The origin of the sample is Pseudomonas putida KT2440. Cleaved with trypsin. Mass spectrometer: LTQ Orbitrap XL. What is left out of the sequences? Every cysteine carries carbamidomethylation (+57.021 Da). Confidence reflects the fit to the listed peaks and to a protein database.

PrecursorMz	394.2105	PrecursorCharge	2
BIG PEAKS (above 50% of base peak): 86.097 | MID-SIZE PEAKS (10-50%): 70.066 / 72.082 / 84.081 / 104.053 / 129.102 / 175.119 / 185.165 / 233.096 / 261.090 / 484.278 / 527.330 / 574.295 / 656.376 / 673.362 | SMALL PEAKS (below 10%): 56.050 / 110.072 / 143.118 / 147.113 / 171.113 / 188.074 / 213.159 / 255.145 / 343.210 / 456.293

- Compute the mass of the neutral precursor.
  Taking the proton mass 1.00728 off the m/z and then multiplying by 2 gives 786.406 Da.

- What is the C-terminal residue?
  Arginine, i.e. R.

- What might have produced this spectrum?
  MEALAPR - 99%

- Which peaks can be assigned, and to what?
  175.119: y1
343.210: y3
456.293: y4
527.330: y5
656.376: y6
261.090: b2
255.145: y2-NH3
233.096: a2
70.066: imm(P)
86.097: imm(L/I)
104.053: imm(M)